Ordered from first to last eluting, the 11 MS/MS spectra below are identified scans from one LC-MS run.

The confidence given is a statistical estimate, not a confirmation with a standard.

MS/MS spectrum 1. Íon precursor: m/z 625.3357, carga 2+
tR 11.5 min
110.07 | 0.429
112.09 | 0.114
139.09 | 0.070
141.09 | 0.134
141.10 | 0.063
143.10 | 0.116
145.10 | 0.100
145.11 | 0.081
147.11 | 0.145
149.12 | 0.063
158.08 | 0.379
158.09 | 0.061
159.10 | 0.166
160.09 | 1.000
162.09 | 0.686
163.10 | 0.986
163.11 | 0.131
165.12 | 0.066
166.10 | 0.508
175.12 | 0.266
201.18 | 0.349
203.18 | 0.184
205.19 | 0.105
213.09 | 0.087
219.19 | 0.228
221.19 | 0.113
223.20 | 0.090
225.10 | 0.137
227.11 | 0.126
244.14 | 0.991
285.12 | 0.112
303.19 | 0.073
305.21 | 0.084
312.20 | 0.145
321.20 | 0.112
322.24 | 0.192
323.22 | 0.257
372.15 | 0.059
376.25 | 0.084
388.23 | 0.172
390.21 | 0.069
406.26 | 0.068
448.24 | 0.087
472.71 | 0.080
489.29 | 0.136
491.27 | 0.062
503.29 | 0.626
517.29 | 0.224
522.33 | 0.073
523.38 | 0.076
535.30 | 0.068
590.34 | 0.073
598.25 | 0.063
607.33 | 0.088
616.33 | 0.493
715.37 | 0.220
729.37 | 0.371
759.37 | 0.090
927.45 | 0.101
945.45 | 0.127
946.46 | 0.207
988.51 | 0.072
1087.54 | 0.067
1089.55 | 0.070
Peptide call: [iTRAQ8plex]-TEPDIQSR 99%
Modifications: an iTRAQ 8-plex tag on the N-terminus
Precursor error: -3.9 ppm
Explained intensity: 28%
Stretches of unproven order: P3-D4, Q6-S7
Peak assignments:
ion	m/z
R-NH3 immonium	112.09
y_1-NH3	158.09
y_1	175.12
y_2-H2O	244.14
y_3	390.21
b_1	406.26
y_4	503.29
b_2-H2O	517.29
b_2	535.30
prec-H2O++	616.33
y_6	715.37
b_4-H2O	729.37

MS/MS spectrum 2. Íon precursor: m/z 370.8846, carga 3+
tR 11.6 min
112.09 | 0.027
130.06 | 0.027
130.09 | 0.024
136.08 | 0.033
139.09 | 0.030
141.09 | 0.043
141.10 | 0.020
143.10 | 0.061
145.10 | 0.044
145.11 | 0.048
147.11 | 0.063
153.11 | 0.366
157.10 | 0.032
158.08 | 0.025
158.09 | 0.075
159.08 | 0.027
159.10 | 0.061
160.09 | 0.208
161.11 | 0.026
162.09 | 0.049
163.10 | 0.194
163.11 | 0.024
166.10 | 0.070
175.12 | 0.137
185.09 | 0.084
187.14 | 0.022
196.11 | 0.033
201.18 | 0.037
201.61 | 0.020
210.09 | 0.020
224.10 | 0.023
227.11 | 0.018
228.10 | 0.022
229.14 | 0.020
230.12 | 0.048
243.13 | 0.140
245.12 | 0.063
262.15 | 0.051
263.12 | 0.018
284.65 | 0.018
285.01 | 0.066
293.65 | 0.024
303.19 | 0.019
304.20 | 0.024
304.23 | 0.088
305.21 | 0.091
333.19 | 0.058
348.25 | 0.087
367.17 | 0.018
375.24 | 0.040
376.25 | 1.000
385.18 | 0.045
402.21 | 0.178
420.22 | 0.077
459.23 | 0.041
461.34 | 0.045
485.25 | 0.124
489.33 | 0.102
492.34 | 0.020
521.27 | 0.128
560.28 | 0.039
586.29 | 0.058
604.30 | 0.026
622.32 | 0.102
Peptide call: [iTRAQ8plex]-AITTSASR 99%
Modifications: an iTRAQ 8-plex tag on the N-terminus
Precursor error: -2.5 ppm
Explained intensity: 45%
Stretches of unproven order: none
Peak assignments:
ion	m/z
R-NH3 immonium	112.09
y_1-NH3	158.09
int. SA	159.08
y_1	175.12
y_4-H2O++	201.61
y_2-NH3	245.12
y_2	262.15
y_3	333.19
a_1	348.25
b_1	376.25
y_4-H2O	402.21
y_4	420.22
a_2	461.34
b_2	489.33
y_5	521.27
y_6-H2O	604.30
y_6	622.32

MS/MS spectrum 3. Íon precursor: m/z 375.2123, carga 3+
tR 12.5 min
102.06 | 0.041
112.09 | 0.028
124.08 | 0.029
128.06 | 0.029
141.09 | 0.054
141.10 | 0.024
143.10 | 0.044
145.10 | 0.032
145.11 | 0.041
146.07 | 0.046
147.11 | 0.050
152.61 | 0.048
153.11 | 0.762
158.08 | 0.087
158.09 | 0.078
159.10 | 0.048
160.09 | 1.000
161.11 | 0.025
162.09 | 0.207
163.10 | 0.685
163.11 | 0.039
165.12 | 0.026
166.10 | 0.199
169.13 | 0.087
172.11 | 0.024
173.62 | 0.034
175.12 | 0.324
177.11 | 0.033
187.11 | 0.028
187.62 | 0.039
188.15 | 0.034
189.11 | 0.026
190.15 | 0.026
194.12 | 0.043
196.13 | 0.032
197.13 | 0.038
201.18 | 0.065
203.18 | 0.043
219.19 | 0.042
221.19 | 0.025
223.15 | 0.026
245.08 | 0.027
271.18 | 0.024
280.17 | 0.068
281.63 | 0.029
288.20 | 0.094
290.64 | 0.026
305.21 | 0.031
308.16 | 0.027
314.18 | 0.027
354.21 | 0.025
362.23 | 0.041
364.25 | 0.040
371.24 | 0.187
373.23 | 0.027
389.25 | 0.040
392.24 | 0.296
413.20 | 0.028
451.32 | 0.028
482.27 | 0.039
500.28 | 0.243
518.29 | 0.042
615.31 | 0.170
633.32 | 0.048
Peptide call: [iTRAQ8plex]-SVDETLR 99%
Modifications: an iTRAQ 8-plex tag on the N-terminus
Precursor error: -3.3 ppm
Explained intensity: 27%
Stretches of unproven order: none
Peak assignments:
ion	m/z
E immonium	102.06
R-NH3 immonium	112.09
y_1-NH3	158.09
y_1	175.12
y_2-NH3	271.18
y_2	288.20
y_5-H2O++	308.16
a_1	364.25
y_3-H2O	371.24
y_3	389.25
b_1	392.24
y_4-H2O	500.28
y_4	518.29
y_5-H2O	615.31
y_5	633.32

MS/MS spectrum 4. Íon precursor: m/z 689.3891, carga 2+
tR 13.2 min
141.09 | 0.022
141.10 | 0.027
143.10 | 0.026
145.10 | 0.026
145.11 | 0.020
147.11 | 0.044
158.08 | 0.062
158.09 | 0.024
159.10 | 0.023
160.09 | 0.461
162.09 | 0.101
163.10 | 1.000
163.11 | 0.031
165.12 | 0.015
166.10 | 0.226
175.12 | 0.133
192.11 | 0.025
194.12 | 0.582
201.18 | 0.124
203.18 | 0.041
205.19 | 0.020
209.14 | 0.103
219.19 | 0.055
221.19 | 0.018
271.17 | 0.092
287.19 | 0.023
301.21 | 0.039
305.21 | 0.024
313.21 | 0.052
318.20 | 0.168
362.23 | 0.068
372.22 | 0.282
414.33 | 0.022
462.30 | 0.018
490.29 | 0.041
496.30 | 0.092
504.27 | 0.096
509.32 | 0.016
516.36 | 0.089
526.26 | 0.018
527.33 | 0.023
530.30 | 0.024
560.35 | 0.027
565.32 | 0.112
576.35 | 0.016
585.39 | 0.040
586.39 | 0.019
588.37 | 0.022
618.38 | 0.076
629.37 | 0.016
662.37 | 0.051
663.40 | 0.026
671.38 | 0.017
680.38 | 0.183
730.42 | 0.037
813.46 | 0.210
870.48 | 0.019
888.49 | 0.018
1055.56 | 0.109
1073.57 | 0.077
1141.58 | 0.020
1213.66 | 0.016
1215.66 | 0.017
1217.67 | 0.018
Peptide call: [iTRAQ8plex]-GQGTTVGNALR 99%
Modifications: an iTRAQ 8-plex tag on the N-terminus
Precursor error: -3.1 ppm
Explained intensity: 16%
Stretches of unproven order: G3-T4, G7-L10
Peak assignments:
ion	m/z
y_1-NH3	158.09
y_1	175.12
y_2-NH3	271.17
b_1	362.23
a_2	462.30
b_2	490.29
y_5	530.30
y_6	629.37
prec-H2O++	680.38
y_7	730.42
y_8-H2O	813.46
y_9-H2O	870.48
y_9	888.49

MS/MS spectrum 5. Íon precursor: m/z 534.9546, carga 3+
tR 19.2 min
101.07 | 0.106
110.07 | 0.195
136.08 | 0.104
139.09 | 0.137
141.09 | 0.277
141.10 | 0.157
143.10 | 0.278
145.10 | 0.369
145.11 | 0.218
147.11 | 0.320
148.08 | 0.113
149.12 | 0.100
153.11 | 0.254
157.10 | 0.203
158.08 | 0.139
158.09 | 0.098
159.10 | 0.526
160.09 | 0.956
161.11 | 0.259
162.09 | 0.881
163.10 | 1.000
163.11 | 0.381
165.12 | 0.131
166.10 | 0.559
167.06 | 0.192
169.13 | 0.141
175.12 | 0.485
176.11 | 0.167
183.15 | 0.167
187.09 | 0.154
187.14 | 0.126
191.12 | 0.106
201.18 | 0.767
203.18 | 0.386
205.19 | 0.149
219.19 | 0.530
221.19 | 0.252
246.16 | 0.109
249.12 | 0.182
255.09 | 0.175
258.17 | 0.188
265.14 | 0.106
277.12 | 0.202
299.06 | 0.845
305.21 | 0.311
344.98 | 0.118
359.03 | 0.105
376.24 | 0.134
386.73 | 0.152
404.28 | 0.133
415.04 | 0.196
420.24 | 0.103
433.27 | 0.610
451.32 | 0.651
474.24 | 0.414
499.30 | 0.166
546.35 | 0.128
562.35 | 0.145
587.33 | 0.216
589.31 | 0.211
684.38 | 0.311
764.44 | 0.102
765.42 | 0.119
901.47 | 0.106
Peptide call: [iTRAQ8plex]-QLGSDNPLNNAR 90%
Modifications: an iTRAQ 8-plex tag on the N-terminus
Precursor error: -0.5 ppm
Explained intensity: 15%
Stretches of unproven order: G3-N6
Peak assignments:
ion	m/z
Q immonium	101.07
y_1-NH3	158.09
y_1	175.12
y_2	246.16
b_1	433.27
y_4	474.24
b_2	546.35
y_5	587.33
y_6	684.38
b_6-H2O	901.47

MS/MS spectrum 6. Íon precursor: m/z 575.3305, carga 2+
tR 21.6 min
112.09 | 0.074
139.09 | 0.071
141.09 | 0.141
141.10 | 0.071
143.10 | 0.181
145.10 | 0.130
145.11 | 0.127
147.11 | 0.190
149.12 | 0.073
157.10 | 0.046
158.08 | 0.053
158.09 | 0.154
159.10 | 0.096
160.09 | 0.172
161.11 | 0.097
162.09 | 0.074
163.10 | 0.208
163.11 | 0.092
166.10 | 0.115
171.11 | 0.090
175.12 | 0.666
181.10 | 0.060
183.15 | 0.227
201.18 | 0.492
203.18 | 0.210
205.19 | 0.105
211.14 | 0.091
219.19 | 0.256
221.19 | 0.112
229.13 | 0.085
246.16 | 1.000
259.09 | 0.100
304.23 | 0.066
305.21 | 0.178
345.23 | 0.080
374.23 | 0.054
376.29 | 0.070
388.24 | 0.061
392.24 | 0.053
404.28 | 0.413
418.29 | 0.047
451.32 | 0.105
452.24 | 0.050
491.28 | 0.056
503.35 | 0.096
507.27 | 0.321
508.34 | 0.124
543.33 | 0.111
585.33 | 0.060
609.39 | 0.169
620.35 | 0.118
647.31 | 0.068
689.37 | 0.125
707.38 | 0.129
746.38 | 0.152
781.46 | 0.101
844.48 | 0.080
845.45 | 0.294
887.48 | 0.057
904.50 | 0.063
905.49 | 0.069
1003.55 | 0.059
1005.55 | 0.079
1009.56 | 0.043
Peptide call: [iTRAQ8plex]-VVSQADAR 98%
Modifications: an iTRAQ 8-plex tag on the N-terminus
Precursor error: +0.7 ppm
Explained intensity: 34%
Stretches of unproven order: S3-D6
Peak assignments:
ion	m/z
R-NH3 immonium	112.09
y_1-NH3	158.09
y_1	175.12
y_2-NH3	229.13
y_2	246.16
whole tag	305.21
a_1	376.29
b_1	404.28
b_2	503.35
y_6	647.31
y_7	746.38
b_6-NH3	887.48
b_6	904.50
b_6 isotope	905.49

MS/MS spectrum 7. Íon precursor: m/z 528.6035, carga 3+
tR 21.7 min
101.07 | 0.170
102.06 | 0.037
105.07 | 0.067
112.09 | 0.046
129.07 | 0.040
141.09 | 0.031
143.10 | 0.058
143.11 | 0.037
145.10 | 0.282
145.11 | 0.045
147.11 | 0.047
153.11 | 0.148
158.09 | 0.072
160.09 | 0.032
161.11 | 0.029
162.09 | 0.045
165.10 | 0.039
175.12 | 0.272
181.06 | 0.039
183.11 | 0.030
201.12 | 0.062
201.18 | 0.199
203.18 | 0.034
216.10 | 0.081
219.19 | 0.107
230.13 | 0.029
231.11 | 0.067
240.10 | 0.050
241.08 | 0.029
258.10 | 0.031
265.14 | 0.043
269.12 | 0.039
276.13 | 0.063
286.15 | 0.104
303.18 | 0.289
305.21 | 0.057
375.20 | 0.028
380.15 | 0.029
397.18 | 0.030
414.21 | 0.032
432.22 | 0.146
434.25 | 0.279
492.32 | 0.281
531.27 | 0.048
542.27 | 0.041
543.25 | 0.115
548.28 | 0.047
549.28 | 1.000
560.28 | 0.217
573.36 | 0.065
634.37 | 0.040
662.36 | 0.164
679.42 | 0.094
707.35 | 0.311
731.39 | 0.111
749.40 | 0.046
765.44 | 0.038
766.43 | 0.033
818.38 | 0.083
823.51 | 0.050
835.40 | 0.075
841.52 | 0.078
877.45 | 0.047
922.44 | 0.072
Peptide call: [iTRAQ8plex]-EDLSQFQEQR 99%
Modifications: an iTRAQ 8-plex tag on the N-terminus
Precursor error: -0.5 ppm
Explained intensity: 64%
Stretches of unproven order: none
Peak assignments:
ion	m/z
Q immonium	101.07
E immonium	102.06
R-NH3 immonium	112.09
y_1-NH3	158.09
y_1	175.12
int. LS-H2O	183.11
int. LS	201.12
int. SQ	216.10
int. QF	276.13
y_2-NH3	286.15
y_2	303.18
whole tag	305.21
y_3-H2O	414.21
y_3	432.22
b_1	434.25
b_2-H2O	531.27
y_4-H2O	542.27
y_4-NH3	543.25
b_2	549.28
y_4	560.28
a_3	634.37
b_3	662.36
y_5	707.35
b_4-H2O	731.39
b_4	749.40
y_6-NH3	818.38
y_6	835.40
b_5	877.45
y_7	922.44

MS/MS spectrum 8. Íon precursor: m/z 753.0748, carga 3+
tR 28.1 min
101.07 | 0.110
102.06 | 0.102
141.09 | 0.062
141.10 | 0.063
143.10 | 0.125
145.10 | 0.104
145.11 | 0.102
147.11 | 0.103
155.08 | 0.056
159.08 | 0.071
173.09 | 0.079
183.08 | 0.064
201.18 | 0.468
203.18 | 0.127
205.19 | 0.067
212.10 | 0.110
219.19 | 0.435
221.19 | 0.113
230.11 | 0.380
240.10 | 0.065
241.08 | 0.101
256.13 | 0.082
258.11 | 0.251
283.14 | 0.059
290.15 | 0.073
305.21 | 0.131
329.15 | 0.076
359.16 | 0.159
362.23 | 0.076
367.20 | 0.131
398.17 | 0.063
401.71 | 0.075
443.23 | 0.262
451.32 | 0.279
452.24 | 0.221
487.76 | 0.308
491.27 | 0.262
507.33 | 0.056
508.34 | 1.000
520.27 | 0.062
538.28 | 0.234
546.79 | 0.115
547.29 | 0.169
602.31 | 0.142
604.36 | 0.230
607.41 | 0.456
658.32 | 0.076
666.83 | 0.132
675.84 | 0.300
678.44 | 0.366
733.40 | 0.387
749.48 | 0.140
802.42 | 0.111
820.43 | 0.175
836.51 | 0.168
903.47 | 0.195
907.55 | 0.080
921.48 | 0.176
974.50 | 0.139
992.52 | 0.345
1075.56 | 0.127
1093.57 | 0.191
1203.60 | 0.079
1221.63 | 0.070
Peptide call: [iTRAQ8plex]-GELESTATQEASAAVGK[iTRAQ8plex] 99%
Modifications: an iTRAQ 8-plex tag on the N-terminus and an iTRAQ 8-plex tag on K17
Precursor error: -1.5 ppm
Explained intensity: 60%
Stretches of unproven order: none
Peak assignments:
ion	m/z
Q immonium	101.07
E immonium	102.06
int. TA-H2O	155.08
int. AS	159.08
int. TA	173.09
int. TQ-H2O	212.10
int. TQ	230.11
int. QE-H2O	240.10
int. QE	258.11
whole tag	305.21
int. QEA	329.15
int. TQE	359.16
b_1	362.23
y_1	451.32
b_2	491.27
y_2	508.34
b_3	604.36
y_3	607.41
y_4	678.44
b_4	733.40
y_5	749.48
b_5-H2O	802.42
b_5	820.43
y_6	836.51
b_6-H2O	903.47
y_7	907.55
b_6	921.48
b_7-H2O	974.50
b_7	992.52
b_8-H2O	1075.56
b_8	1093.57
b_9-H2O	1203.60
b_9	1221.63

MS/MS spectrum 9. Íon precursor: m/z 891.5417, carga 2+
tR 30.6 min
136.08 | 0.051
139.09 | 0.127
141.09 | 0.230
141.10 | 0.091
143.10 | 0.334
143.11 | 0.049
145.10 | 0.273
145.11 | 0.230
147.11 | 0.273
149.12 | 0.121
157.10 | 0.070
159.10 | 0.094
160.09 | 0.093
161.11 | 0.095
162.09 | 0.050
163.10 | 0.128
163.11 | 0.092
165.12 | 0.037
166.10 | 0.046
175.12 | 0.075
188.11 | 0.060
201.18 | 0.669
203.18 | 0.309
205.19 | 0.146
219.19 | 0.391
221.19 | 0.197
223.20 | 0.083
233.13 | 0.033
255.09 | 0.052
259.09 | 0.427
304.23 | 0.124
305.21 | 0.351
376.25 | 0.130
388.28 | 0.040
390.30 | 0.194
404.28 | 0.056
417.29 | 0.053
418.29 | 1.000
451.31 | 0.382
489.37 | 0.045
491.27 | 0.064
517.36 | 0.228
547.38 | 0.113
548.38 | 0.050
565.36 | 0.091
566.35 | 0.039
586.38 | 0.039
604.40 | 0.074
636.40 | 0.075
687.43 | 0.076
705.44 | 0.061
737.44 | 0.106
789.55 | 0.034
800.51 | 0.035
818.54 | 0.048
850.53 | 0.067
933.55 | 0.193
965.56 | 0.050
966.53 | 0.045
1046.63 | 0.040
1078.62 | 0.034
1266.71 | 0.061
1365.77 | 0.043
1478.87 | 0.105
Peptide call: [iTRAQ8plex]-LVSTINITANK[iTRAQ8plex] 90%
Modifications: an iTRAQ 8-plex tag on the N-terminus and an iTRAQ 8-plex tag on K11
Precursor error: -10.3 ppm
Explained intensity: 31%
Stretches of unproven order: I5-N6
Peak assignments:
ion	m/z
whole tag	305.21
a_1	390.30
b_1	418.29
y_1	451.31
a_2	489.37
b_2	517.36
y_2	565.36
b_3-H2O	586.38
b_3	604.40
y_3	636.40
b_4-H2O	687.43
b_4	705.44
y_4	737.44
b_5-H2O	800.51
y_5	850.53

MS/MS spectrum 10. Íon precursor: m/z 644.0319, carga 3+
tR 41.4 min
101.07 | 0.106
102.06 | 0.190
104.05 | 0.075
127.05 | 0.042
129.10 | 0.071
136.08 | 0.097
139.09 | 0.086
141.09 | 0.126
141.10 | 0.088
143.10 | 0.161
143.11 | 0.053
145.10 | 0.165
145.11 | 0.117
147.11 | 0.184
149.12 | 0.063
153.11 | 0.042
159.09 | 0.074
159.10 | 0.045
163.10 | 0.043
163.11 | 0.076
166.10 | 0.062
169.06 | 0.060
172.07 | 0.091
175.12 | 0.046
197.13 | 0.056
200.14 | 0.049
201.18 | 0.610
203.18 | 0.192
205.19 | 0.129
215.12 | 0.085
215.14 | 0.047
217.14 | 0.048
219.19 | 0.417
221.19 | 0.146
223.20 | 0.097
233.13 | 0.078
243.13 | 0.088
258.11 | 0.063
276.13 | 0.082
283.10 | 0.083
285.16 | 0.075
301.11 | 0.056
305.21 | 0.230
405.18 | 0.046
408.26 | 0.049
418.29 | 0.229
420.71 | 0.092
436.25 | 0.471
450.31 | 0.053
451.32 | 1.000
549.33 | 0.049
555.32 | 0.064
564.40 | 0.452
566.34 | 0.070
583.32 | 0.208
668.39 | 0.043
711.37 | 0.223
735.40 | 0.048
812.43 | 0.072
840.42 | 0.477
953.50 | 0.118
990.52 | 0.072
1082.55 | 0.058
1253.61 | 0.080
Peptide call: [iTRAQ8plex]-MFQELEGNLIK[iTRAQ8plex] 99%
Modifications: an iTRAQ 8-plex tag on the N-terminus and an iTRAQ 8-plex tag on K11
Precursor error: -6.0 ppm
Explained intensity: 47%
Stretches of unproven order: G7-N8
Peak assignments:
ion	m/z
Q immonium	101.07
E immonium	102.06
M immonium	104.05
int. EGN-H2O	283.10
int. GNL	285.16
int. EGN	301.11
whole tag	305.21
int. FQE	405.18
a_1	408.26
b_1	436.25
y_1	451.32
a_2	555.32
y_2	564.40
b_2	583.32
b_3	711.37
a_4	812.43
b_4	840.42
b_5	953.50
b_6	1082.55
b_8	1253.61

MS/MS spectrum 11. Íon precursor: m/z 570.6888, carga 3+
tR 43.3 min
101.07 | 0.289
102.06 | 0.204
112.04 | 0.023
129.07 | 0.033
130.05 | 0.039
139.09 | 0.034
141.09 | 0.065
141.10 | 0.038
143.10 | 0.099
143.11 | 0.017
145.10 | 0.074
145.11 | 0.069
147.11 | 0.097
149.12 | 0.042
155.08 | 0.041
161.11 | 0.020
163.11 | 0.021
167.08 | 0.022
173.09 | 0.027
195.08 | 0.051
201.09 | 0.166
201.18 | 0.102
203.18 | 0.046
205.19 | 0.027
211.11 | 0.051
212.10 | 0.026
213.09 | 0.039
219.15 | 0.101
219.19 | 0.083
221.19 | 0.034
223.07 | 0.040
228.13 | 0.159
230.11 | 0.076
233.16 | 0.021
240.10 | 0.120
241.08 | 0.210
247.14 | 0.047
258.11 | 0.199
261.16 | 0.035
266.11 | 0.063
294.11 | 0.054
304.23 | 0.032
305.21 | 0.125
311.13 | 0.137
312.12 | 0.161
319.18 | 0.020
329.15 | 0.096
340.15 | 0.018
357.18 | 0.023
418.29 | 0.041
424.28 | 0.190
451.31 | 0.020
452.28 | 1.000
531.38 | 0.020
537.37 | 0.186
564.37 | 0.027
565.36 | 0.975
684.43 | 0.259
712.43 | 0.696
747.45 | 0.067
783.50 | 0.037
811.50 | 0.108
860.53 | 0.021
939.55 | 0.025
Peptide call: [iTRAQ8plex]-LITDILQASK[iTRAQ8plex] 90%
Modifications: an iTRAQ 8-plex tag on the N-terminus and an iTRAQ 8-plex tag on K10
Precursor error: -6.0 ppm
Explained intensity: 8%
Stretches of unproven order: T3-D4, L6-S9
Peak assignments:
ion	m/z
Q immonium	101.07
whole tag	305.21
b_1	418.29
y_1	451.31
b_2	531.38
b_4	747.45
b_5	860.53

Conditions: Origin (species): Microcystis aeruginosa. The study asks how phosphorus limitation changes the proteome of the bloom-forming cyanobacterium Microcystis aeruginosa FACHB-905 and its microcystin production. Cultures were grown for 7 days at 5.4, 0.054 or 0 mg/L phosphorus, and biological replicates were combined in one 8-plex iTRAQ experiment. The runs are the 15 SCX fractions of that single labelled mixture. Conditions of this sample: strain: FACHB-905; material: cells; medium: BG-11 with varied phosphorus; time: 7 days; mixed conditions: phosphorus 5.4 mg/L (2 replicates), 0.054 mg/L (3 replicates), 0 mg/L (3 replicates); fraction: SCX fraction 5. The digest was prepared with trypsin. Instrument: Q Exactive HF; fragmentation: HCD.